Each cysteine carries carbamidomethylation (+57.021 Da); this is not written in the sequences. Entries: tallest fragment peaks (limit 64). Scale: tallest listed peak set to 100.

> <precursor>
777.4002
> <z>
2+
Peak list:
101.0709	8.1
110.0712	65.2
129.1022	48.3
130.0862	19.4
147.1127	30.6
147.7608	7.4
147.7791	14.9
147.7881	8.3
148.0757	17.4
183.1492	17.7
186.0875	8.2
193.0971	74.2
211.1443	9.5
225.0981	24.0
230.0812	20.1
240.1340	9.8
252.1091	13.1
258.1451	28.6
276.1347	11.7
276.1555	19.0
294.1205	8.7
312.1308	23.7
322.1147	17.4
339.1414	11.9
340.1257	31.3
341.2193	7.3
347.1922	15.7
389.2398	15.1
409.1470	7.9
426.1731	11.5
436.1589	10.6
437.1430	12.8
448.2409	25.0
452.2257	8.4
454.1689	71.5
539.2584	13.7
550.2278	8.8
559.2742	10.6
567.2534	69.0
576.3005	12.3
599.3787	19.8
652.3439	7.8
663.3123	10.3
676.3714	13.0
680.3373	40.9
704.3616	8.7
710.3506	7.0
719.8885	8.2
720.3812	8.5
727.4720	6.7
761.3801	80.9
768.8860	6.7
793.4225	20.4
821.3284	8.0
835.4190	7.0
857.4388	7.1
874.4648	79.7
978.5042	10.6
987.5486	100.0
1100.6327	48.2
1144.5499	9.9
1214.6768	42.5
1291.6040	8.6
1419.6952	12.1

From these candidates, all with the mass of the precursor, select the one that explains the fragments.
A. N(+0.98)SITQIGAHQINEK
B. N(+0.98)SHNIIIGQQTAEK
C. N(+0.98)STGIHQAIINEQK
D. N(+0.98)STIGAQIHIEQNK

B, namely N(+0.98)SHNIIIGQQTAEK.

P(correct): 99%
Interpreted peaks: 101.0709 -> Q immonium | 110.0712 -> H immonium | 129.1022 -> y1-H2O | 130.0862 -> y1-NH3 | 147.1127 -> y1 | 186.0875 -> internal GQ | 225.0981 -> internal SH | 252.1091 -> internal HN | 258.1451 -> y2-H2O | 276.1555 -> y2 | 312.1308 -> a3 | 322.1147 -> b3-H2O | 339.1414 -> internal SHN | 340.1257 -> b3 | 341.2193 -> internal NII | 347.1922 -> y3 | 426.1731 -> a4 | 436.1589 -> b4-H2O | 437.1430 -> b4-NH3 | 448.2409 -> y4 | 452.2257 -> internal SHNI | 454.1689 -> b4 | 539.2584 -> a5 | 550.2278 -> b5-NH3 | 559.2742 -> y5-NH3 | 567.2534 -> b5 | 576.3005 -> y5 | 652.3439 -> a6 | 663.3123 -> b6-NH3 | 676.3714 -> y12²⁺ | 680.3373 -> b6 | 704.3616 -> y6 | 719.8885 -> y13²⁺ | 720.3812 -> y13²⁺ iso1 | 761.3801 -> y7 | 768.8860 -> precursor-NH3²⁺ | 793.4225 -> b7 | 857.4388 -> y8-NH3 | 874.4648 -> y8 | 978.5042 -> b9 | 987.5486 -> y9 | 1100.6327 -> y10 | 1214.6768 -> y11